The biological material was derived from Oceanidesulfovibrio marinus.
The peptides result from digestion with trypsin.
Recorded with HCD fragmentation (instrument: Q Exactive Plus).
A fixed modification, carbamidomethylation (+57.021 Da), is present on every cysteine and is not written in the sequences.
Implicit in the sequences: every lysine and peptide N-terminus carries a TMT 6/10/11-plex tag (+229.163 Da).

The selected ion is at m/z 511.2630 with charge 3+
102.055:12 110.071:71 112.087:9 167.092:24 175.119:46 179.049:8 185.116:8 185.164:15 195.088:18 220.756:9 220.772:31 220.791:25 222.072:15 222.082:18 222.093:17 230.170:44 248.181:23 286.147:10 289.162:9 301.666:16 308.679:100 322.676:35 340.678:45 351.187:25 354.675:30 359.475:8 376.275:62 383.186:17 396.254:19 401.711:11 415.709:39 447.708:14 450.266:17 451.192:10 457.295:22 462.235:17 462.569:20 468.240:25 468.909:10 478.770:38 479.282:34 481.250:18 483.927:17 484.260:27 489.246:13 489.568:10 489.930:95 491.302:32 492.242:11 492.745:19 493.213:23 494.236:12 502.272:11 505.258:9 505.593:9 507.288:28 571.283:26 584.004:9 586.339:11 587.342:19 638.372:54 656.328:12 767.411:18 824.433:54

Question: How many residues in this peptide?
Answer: A total of 9 residues.

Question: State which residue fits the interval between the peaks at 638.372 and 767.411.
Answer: Gap of 129.039 observed, consistent with residue mass 129.043 for glutamate (E).

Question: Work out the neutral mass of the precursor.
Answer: Take the m/z, subtract 1.00728, multiply what remains by 3, and you get 1530.767 Da.

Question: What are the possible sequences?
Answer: M(+15.99)HGHGEFDK
Match probability: 0.99
Could also be: none in contention

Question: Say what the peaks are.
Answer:
- 376.28: y1
- 491.30: y2
- 638.37: y3
- 767.41: y4
- 824.43: y5
- 481.25: y6^2
- 571.28: b3
- 286.15: b3^2
- 354.68: b4^2
- 383.19: b5^2
- 447.71: b6^2
- 450.27: b2-CH4SO
- 507.29: b3-CH4SO
- 489.93: p-CH4SO^3
- 505.26: p-H2O^3
- 102.06: imm(E)
- 110.07: imm(H)
- 230.17: cleaved tag
- 505.59: p-H2O^3 isotope

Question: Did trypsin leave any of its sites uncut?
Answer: No missed sites.

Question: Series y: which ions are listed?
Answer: y1, y2, y3, y4, y5 and y6.

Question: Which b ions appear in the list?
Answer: b3, b4, b5 and b6.